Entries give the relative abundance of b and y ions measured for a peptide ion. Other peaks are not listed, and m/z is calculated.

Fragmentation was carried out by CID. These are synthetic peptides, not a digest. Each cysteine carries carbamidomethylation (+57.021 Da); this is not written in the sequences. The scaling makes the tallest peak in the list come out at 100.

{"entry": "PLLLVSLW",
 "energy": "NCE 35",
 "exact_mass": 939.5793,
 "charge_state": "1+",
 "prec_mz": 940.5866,
 "Mz": [318.181,324.228,405.213,437.312,504.282,536.381,617.366,623.413,730.450,736.497,843.534],
 "i": [3,8,1,12,5,28,7,36,7,100,2],
 "ion": ["y2+","b3+","y3+","b4+","y4+","b5+","y5+","b6+","y6+","b7+","y7+"]}

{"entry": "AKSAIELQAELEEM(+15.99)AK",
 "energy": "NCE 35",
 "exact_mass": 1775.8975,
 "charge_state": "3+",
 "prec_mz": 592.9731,
 "Mz": [183.096,200.139,218.150,287.171,312.139,357.213,358.208,365.185,368.681,421.243,433.202,456.761,468.721,471.293,494.228,521.282,532.750,577.824,600.335,623.271,642.346,653.813,706.867,710.355,713.419,736.355,780.385,789.390,815.903,841.478,853.438,865.397,912.515,936.434,1041.557,1064.493,1154.642,1306.620],
 "i": [1,5,5,1,3,3,4,16,20,15,5,17,23,27,43,57,19,61,13,100,35,28,17,4,19,60,14,5,27,22,1,38,16,40,21,2,1,1],
 "ion": ["y3++","b2+","y2+","b3+","y5++","b7++","b4+","y3+","y6++","b8++","y7++","b9++","y8++","b5+","y4+","b10++","y9++","b11++","b6+","y5+","b12++","y11++","b13++","y12++","b7+","y6+","b14++","y14++","b15++","b8+","y15++","y7+","b9+","y8+","b10+","y9+","b11+","y11+"]}

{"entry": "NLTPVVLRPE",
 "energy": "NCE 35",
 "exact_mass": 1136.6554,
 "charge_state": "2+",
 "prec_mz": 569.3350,
 "Mz": [307.187,329.182,401.214,426.235,447.282,495.808,512.313,514.298,525.303,613.367,624.372,712.435,737.456,809.488,893.557,910.536,990.609,1023.620],
 "i": [1,52,14,1,33,1,1,11,3,9,6,3,8,100,27,36,1,1],
 "ion": ["y5++","b3+","y3+","b4+","b8++","b9++","y9++","y4+","b5+","y5+","b6+","y6+","b7+","y7+","b8+","y8+","b9+","y9+"]}

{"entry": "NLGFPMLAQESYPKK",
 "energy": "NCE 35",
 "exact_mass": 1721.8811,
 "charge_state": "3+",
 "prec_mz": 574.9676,
 "Mz": [228.134,268.166,275.208,285.156,372.261,376.203,432.224,440.232,475.751,529.277,532.293,535.324,597.813,622.356,646.339,660.317,719.874,748.384,751.398,773.401,788.895,804.926,879.457,950.494,972.497],
 "i": [5,1,1,1,1,1,2,1,1,2,2,1,1,1,16,1,6,100,1,1,1,3,1,1,1],
 "ion": ["b2+","y4++","y2+","b3+","y3+","y6++","b4+","y7++","y8++","b5+","y9++","y4+","y10++","y5+","y11++","b6+","y12++","y13++","y6+","b7+","b14++","y14++","y7+","y8+","b9+"]}

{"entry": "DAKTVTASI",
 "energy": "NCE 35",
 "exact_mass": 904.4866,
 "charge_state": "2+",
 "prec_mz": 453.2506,
 "Mz": [132.102,187.071,219.134,258.145,290.171,344.187,360.219,387.703,391.219,395.737,416.214,490.287,515.282,591.335,616.330,687.367,719.430,774.399],
 "i": [11,11,73,3,15,5,12,42,58,5,6,6,69,17,20,100,30,71],
 "ion": ["y1+","b2+","y2+","b5++","y3+","b7++","y7++","b8++","y4+","y8++","b4+","y5+","b5+","y6+","b6+","b7+","y7+","b8+"]}

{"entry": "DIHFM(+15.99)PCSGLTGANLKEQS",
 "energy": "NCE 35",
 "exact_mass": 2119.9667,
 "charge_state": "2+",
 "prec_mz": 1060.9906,
 "Mz": [363.151,366.177,474.243,491.246,513.246,531.213,559.296,604.330,638.278,660.281,666.789,702.308,718.373,731.354,757.334,759.329,789.410,815.871,846.432,878.406,879.919,917.364,944.440,946.935,947.479,1003.477,1004.396,1008.469,1061.418,1117.585,1174.502,1204.617,1275.550,1332.571,1364.647,1403.608,1461.700,1517.651,1608.736,1630.735,1755.804,1758.830,1887.873,1892.863],
 "i": [1,20,2,15,22,1,1,7,2,56,2,5,17,3,2,6,6,21,21,8,3,9,47,52,52,74,16,95,1,10,30,11,18,6,5,27,100,15,21,26,16,6,1,1],
 "ion": ["y3+","b3+","y9++","y4+","b4+","b9++","y11++","y5+","b11++","b5+","b12++","b13++","y6+","y14++","b6+","b14++","y7+","b15++","y8+","y16++","b16++","b7+","b17++","y17++","y9+","y18++","b8+","b18++","b9+","y11+","b10+","y12+","b11+","b12+","y13+","b13+","y14+","b14+","y15+","b15+","y16+","b16+","b17+","y17+"]}

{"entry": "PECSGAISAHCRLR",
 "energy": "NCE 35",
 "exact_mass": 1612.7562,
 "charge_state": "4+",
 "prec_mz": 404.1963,
 "Mz": [175.119,202.116,222.656,227.103,271.482,288.203,300.492,302.671,361.866,371.200,380.873,387.133,442.861,444.304,450.235,463.228,474.165,506.242,506.777,531.187,542.296,570.806,602.224,604.335,614.322,694.338,715.308,802.340,812.431,873.377],
 "i": [1,1,1,2,1,1,9,2,3,7,2,2,1,1,100,3,1,3,33,10,4,2,27,3,1,1,2,1,1,1],
 "ion": ["y1+","y4+++","y3++","b2+","y6+++","y2+","y7+++","y4++","y9+++","y5++","y10+++","b3+","b12+++","y3+","y7++","y12+++","b4+","y13+++","y8++","b5+","y9++","y10++","b6+","y4+","y11++","y12++","b7+","b8+","y6+","b9+"]}

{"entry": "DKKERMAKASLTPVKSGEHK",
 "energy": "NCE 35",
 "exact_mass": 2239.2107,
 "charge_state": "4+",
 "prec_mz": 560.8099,
 "Mz": [157.417,186.427,186.616,207.111,229.126,235.622,244.129,251.137,262.149,263.474,279.138,284.172,294.500,328.182,329.188,343.185,353.531,382.541,392.719,394.708,394.887,413.214,418.566,420.236,430.226,461.265,470.236,486.270,501.267,519.292,528.624,548.311,557.268,561.991,573.308,580.658,591.001,591.828,610.008,627.346,629.850,657.368,680.374,685.363,691.394,726.912,728.901,778.435,784.431,788.408,792.432,842.482,859.445,870.483,881.484,885.998,914.509,935.004,979.030,982.532,987.540,999.052,1047.560,1058.578,1063.099,1095.616,1145.609,1182.648,1253.685,1258.694,1359.741],
 "i": [1,1,1,1,1,1,3,1,1,1,1,10,1,1,1,3,1,1,1,2,2,2,4,2,4,2,5,14,6,8,100,16,1,1,5,7,5,5,5,9,7,10,37,21,6,2,4,43,4,2,2,6,4,1,8,1,1,1,3,1,1,1,1,1,1,1,1,1,1,1,1],
 "ion": ["y4+++","y5+++","b3++","y3++","y6+++","y4++","b2+","b4++","y7+++","b6+++","y5++","y2+","y8+++","y9+++","b5++","y6++","b9+++","b10+++","y7++","b6++","y11+++","y3+","y12+++","b11+++","b7++","y13+++","y4+","b13+++","b4+","b14+++","y15+++","y10++","y5+","b15+++","b10++","y16+++","b16+++","y11++","b17+++","y12++","b11++","b5+","b12++","y6+","y13++","y14++","b13++","b14++","y7+","b6+","y15++","b15++","b7+","y16++","y8+","b16++","b17++","y17++","b18++","y9+","b8+","y18++","b19++","b9+","y19++","y10+","b10+","y11+","y12+","b11+","b12+"]}

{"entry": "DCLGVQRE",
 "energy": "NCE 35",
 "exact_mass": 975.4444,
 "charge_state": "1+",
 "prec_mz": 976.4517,
 "Mz": [276.065,304.162,389.149,432.220,446.170,531.289,545.239,588.310,673.297,701.394,829.398,861.425],
 "i": [1,1,1,1,1,1,1,1,1,2,8,100],
 "ion": ["b2+","y2+","b3+","y3+","b4+","y4+","b5+","y5+","b6+","y6+","b7+","y7+"]}

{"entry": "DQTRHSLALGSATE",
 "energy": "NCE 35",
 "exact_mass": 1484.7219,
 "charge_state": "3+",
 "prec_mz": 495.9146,
 "Mz": [148.060,244.093,249.108,251.124,319.654,320.145,345.140,363.170,407.177,419.712,455.230,464.199,501.242,511.773,540.283,571.302,577.283,583.799,619.318,621.826,638.300,648.320,669.842,725.333,761.404,838.417,909.454,1022.538,1079.559],
 "i": [5,1,6,1,2,2,1,3,1,4,5,4,1,4,2,1,1,6,28,2,2,1,100,1,1,1,1,1,1],
 "ion": ["y1+","b2+","y2+","b4++","b5++","y3+","b3+","b6++","y4+","b7++","b8++","y5+","b4+","b9++","b10++","y11++","y6+","b11++","b12++","y12++","b5+","y7+","b13++","b6+","y8+","b7+","b8+","b9+","b10+"]}

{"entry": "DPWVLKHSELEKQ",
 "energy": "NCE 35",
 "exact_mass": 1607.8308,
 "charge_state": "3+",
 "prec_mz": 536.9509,
 "Mz": [213.087,259.153,275.171,367.190,370.211,399.166,404.214,435.719,438.740,482.256,498.235,517.298,546.777,556.309,603.319,605.843,611.319,646.341,667.841,698.883,731.888,733.373,739.414,747.409,870.432,876.473,963.505,998.527,1092.547,1111.611,1205.631,1210.679,1334.674],
 "i": [7,1,6,6,1,25,8,22,7,13,18,19,6,39,3,64,14,13,26,59,100,38,3,4,10,1,1,1,1,1,1,1,2],
 "ion": ["b2+","y4++","y2+","y6++","b6++","b3+","y3+","y7++","b7++","b8++","b4+","y4+","b9++","y9++","b10++","y10++","b5+","y5+","b11++","y11++","b12++","y6+","b6+","y12++","y7+","b7+","b8+","y8+","b9+","y9+","b10+","y10+","b11+"]}

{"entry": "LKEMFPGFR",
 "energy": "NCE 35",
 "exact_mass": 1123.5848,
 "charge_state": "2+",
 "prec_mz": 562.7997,
 "Mz": [175.119,242.186,312.169,322.187,325.173,371.229,377.689,379.209,442.210,475.744,476.262,502.269,506.258,623.330,649.338,746.391,754.370,803.412,883.413,950.480,1011.508],
 "i": [1,17,1,1,1,12,1,2,1,2,30,8,30,19,16,1,29,1,100,2,1],
 "ion": ["y1+","b2+","y5++","y2+","b5++","b3+","y6++","y3+","y7++","b8++","y4+","b4+","y8++","y5+","b5+","b6+","y6+","b7+","y7+","b8+","y8+"]}